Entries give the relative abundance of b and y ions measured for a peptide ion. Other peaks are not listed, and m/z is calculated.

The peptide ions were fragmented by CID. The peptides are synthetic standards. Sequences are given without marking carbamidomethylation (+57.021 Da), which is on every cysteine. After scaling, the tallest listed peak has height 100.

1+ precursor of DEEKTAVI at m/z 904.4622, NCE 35
302.21 1 y3
374.12 5 b3
403.26 1 y4
502.21 7 b4
531.35 3 y5
603.26 11 b5
660.39 8 y6
674.30 30 b6
773.37 100 b7
789.44 6 y7

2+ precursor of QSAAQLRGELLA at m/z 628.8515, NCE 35
203.14 6 y2
216.10 3 b2
287.14 2 b3
316.22 3 y3
358.17 3 b4
378.21 1 b7^2
386.24 1 y7^2
406.72 1 b8^2
445.27 1 y4
450.27 1 y8^2
471.24 8 b9^2
485.79 1 y9^2
486.23 3 b5
502.29 3 y5
527.79 58 b10^2
564.82 1 y11^2
584.33 100 b11^2
599.31 3 b6
658.39 11 y6
755.42 6 b7
771.47 11 y7
812.44 1 b8
899.53 8 y8
941.48 10 b9
970.57 6 y9
1041.61 6 y10
1054.56 15 b10
1128.64 1 y11
1167.65 1 b11

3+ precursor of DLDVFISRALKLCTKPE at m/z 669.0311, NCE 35
187.11 1 y3^2
229.12 8 b2
245.11 17 y2
344.15 25 b3
373.21 2 y3
374.19 2 y6^2
438.24 5 y7^2
443.21 5 b4
473.75 2 b8^2
474.26 3 y4
494.78 1 y8^2
509.27 2 b9^2
530.30 2 y9^2
565.81 1 b10^2
590.28 4 b5
608.35 5 y10^2
629.86 11 b11^2
634.29 16 y5
651.86 21 y11^2
686.40 8 b12^2
703.37 2 b6
708.41 30 y12^2
747.37 19 y6
781.94 100 y13^2
790.40 2 b7
816.94 9 b14^2
831.47 36 y14^2
875.47 8 y7
880.99 81 b15^2
888.99 79 y15^2
929.52 3 b16^2
945.53 1 y16^2
946.50 2 b8
988.55 2 y8
1017.54 6 b9
1059.59 2 y9
1130.62 14 b10
1215.69 1 y10
1258.72 4 b11
1302.72 1 y11
1371.80 2 b12
1562.87 1 y13

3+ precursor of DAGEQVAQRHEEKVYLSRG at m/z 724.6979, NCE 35
232.14 1 y2
244.09 3 b3
298.16 1 y5^2
319.17 4 y3
373.14 6 b4
411.75 2 y7^2
432.26 10 y4
476.27 4 y8^2
478.23 1 b9^2
501.19 4 b5
540.79 3 y9^2
546.76 10 b10^2
595.32 79 y5
609.32 14 y10^2
611.28 18 b11^2
671.30 5 b7
675.81 40 b12^2
687.37 58 y11^2
694.39 59 y6
739.85 34 b13^2
751.40 25 y12^2
786.92 100 y13^2
789.39 18 b14^2
799.36 3 b8
822.48 28 y7
836.45 65 y14^2
870.92 10 b15^2
900.48 60 y15^2
927.46 6 b16^2
951.53 31 y8
955.46 10 b9
965.00 12 y16^2
970.98 2 b17^2
993.51 35 y17^2
1080.57 9 y9
1092.52 8 b10
1217.63 4 y10
1221.56 4 b11
1350.60 2 b12
1373.73 1 y11
1478.70 1 b13

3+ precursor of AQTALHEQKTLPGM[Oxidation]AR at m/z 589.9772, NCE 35
175.12 1 y1
197.10 1 y3^2
200.10 6 b2
246.16 4 y2
274.14 8 y5^2
301.15 2 b3
311.67 1 b6^2
330.68 1 y6^2
372.19 3 b4
376.19 1 b7^2
381.20 1 y7^2
393.19 1 y3
440.22 1 b8^2
445.25 3 y8^2
450.21 3 y4
485.27 3 b5
504.27 9 b9^2
509.28 7 y9^2
547.27 100 y5
554.79 13 b10^2
573.80 6 y10^2
611.33 52 b11^2
622.33 5 b6
642.33 16 y11^2
659.86 1 b12^2
660.35 10 y6
688.37 1 b13^2
698.87 8 y12^2
734.39 25 y13^2
751.37 7 b7
761.40 14 y7
784.91 96 y14^2
797.41 1 b15^2
848.94 1 y15^2
879.43 9 b8
889.49 1 y8
1007.53 4 b9
1017.55 1 y9
1108.57 1 b10
1146.59 1 y10
1221.66 2 b11
1283.65 1 y11
1396.74 1 y12

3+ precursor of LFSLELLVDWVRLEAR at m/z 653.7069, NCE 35
188.10 1 y3^2
246.16 1 y2
261.16 6 b2
322.70 1 y5^2
348.19 2 b3
372.23 1 y6^2
375.20 1 y3
461.28 1 b4
465.27 4 y7^2
488.28 1 y4
522.78 4 y8^2
572.32 9 y9^2
590.32 2 b5
628.86 13 y10^2
644.38 3 y5
685.40 17 y11^2
703.40 1 b6
736.42 1 b12^2
743.45 1 y6
749.92 19 y12^2
792.96 1 b13^2
806.46 10 y13^2
816.49 2 b7
849.98 100 y14^2
857.48 1 b14^2
893.00 1 b15^2
915.55 2 b8
929.53 1 y7
1030.58 1 b9
1044.56 1 y8
1216.66 1 b10

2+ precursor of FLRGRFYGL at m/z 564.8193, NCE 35
189.12 12 y2
261.16 12 b2
315.70 31 b5^2
328.18 3 y5^2
352.19 8 y3
356.69 2 y6^2
389.23 19 b6^2
417.26 28 b3
434.74 31 y7^2
470.76 23 b7^2
474.28 9 b4
491.29 36 y8^2
499.26 100 y4
499.27 100 b8^2
630.38 13 b5
655.36 6 y5
712.38 68 y6
777.45 3 b6
868.48 12 y7
940.52 1 b7
981.56 12 y8
997.54 3 b8

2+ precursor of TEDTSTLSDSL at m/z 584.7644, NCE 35
219.13 26 y2
231.10 9 b2
334.16 15 y3
346.12 5 b3
421.19 100 y4
447.17 37 b4
534.20 68 b5
534.28 68 y5
635.25 52 b6
635.32 52 y6
722.36 20 y7
748.34 100 b7
823.40 2 y8
835.37 32 b8
938.43 13 y9
950.39 41 b9
1037.43 34 b10
1067.47 1 y10